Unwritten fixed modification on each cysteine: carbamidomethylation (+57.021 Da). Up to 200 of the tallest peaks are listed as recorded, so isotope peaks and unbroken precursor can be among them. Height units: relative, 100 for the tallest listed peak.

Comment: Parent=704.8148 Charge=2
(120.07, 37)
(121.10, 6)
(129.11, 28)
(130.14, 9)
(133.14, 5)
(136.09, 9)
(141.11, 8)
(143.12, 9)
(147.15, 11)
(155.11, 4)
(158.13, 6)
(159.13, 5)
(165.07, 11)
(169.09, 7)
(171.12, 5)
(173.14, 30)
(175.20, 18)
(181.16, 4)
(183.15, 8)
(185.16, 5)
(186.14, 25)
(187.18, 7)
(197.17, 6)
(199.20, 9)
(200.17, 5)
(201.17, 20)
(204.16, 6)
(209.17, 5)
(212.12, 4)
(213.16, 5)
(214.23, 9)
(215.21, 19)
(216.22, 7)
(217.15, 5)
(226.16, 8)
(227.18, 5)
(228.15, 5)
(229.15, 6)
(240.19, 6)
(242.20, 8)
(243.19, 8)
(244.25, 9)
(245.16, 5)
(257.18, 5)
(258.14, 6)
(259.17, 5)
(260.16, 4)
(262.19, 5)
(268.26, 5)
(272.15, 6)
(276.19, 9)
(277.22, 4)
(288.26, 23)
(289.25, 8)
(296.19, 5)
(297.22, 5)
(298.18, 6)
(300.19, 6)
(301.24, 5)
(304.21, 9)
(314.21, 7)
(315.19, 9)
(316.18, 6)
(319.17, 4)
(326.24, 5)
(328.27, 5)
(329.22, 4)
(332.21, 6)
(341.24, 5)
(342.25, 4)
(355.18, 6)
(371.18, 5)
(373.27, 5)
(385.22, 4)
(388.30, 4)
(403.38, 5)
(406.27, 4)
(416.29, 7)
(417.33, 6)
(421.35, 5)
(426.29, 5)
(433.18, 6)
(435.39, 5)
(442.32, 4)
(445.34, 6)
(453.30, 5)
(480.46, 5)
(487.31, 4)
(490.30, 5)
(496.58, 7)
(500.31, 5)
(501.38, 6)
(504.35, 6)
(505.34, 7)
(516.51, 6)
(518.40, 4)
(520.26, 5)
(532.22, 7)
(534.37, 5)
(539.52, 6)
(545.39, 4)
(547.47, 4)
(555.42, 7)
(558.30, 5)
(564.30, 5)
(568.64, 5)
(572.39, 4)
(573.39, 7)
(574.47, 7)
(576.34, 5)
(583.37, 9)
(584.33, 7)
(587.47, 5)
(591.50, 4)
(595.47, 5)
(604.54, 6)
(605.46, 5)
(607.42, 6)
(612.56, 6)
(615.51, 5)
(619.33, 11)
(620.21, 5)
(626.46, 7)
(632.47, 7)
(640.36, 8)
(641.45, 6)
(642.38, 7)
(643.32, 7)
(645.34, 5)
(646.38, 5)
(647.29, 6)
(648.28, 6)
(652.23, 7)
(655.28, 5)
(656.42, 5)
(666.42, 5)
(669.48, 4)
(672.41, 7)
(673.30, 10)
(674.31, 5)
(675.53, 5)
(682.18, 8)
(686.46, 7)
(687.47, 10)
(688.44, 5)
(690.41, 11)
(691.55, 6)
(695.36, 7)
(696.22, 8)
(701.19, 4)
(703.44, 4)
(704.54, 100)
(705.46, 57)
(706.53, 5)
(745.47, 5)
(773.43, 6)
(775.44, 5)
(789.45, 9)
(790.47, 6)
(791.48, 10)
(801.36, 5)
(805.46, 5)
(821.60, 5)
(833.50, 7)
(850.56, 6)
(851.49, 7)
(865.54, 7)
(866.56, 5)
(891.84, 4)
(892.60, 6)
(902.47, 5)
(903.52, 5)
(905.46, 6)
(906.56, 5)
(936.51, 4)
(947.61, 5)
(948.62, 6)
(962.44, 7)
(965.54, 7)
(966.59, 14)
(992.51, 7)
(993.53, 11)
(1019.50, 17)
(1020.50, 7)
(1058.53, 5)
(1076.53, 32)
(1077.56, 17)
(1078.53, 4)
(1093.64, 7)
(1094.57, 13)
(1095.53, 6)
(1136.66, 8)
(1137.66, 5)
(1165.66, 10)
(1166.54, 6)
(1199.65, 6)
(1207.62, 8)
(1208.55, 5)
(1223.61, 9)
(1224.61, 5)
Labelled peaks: y1 +R = 175.20, y2 +E = 304.21, y3 +E = 433.18, y4 +W = 619.33, y5 +A = 690.41, y6 +T = 791.48, y7 +N = 905.46, y8 +G = 962.44, y9 +G = 1019.50, y10 +G = 1076.53, y11 +F = 1223.61, b2 +AN = 186.14, b6 = 504.35, b2-17 = 169.09, b3-18 = 315.19, imm. F = 120.07, imm. W = 159.13, y4 isotope = 620.21, y5 isotope = 691.55, y9 isotope = 1020.50, y10 isotope = 1077.56, y11 isotope = 1224.61
ID: ANFGGGNTAWEER 99%
Modified residues: none; Calculated monoisotopic mass: 1407.6167 Da; Intensity explained: 17%; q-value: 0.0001; Protein: protein disulfide-isomerase (A0A913XPI0); Location: 55-67; Protein's organism: Exaiptasia diaphana; Observed mass: 1407.615 Da; Order not shown by the fragments: A1-N2

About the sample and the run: Biological source: Exaiptasia diaphana. Recorded for this sample: material: host tissue fraction (symbionts removed). Proteins were digested with trypsin. How were the spectra acquired? On Orbitrap Fusion Lumos, using HCD. Fragment tolerance: 0.5 m/z.